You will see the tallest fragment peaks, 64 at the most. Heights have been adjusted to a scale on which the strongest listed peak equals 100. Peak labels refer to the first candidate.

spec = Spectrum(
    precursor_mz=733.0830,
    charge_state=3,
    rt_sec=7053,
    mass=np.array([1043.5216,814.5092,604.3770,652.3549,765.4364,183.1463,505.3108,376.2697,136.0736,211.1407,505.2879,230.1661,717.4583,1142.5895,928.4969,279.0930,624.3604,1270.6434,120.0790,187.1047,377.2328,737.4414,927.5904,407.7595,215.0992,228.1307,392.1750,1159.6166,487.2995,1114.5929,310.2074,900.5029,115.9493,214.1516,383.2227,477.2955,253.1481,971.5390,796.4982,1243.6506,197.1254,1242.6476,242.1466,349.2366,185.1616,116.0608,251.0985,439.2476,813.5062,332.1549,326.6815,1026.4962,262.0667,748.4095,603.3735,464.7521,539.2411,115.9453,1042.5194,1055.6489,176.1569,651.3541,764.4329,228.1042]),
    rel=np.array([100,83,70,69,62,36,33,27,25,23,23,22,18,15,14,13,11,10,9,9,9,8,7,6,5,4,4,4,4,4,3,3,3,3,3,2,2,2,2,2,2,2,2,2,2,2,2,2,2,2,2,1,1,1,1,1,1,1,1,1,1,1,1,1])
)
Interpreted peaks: 376.27 = y1 +K[TMT6plex], 505.31 = y2 +E, 604.38 = y3 +V, 717.46 = y4 +I, 814.51 = y5 +P, 407.76 = y5 2+, 927.59 = y6 +L, 1055.65 = y7 +Q, 377.23 = b1 +[TMT6plex]-F, 505.29 = b2 +Q, 652.35 = b3 +F, 765.44 = b4 +L, 928.50 = b5 +Y, 1043.52 = b6 +D, 1142.59 = b7 +V, 1270.64 = b8 +Q, 487.30 = y2-H2O, 796.50 = y5-H2O, 764.43 = y11-H2O 2+, 748.41 = b4-NH3, 1026.50 = b6-NH3, 349.24 = a1, 477.30 = a2, 624.36 = a3, 737.44 = a4, 900.50 = a5, 1114.59 = a7, 1242.65 = a8, 183.15 = internal LP-CO, 187.10 = internal DV-CO, 211.14 = internal LP, 214.15 = internal QL-CO, 215.10 = internal DV, 228.13 = internal VQ, 242.15 = internal QL, 251.10 = internal YD-CO, 279.09 = internal YD, 310.21 = internal PIV, 392.18 = internal LYD, 439.25 = internal PIVE, 539.24 = internal FLYD, 120.08 = F immonium, 136.07 = Y immonium, 230.17 = intact tag, 1243.65 = a8 iso1
Possible sequences:
1. [TMT6plex]-FQFLYDVQLPIVEK[TMT6plex] | confident
Formula: C101[13C]8H167N19[15N]2O26
Calculated mass: 2196.2600 Da
Precursor mass error: -14.9 ppm
Explained intensity: 95%
Protein: Monofunctional C1-tetrahydrofolate synthase, mitochondrial (Mthfd1l, Q3V3R1)
Position in protein: 854-867
Protein's organism: Mus musculus
Measured neutral mass: 2196.227 Da
Residues the ladder does not order: none

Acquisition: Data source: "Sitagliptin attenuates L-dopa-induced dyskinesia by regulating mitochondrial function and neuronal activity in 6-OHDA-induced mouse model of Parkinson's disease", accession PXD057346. organism=Mus musculus. Sample details: run type: fraction series; material: striatum; mixed conditions: vehicle + L-dopa and sitagliptin + L-dopa; fraction: fraction 01. The digesting enzyme was trypsin. Instrument: Orbitrap Exploris 240, HCD.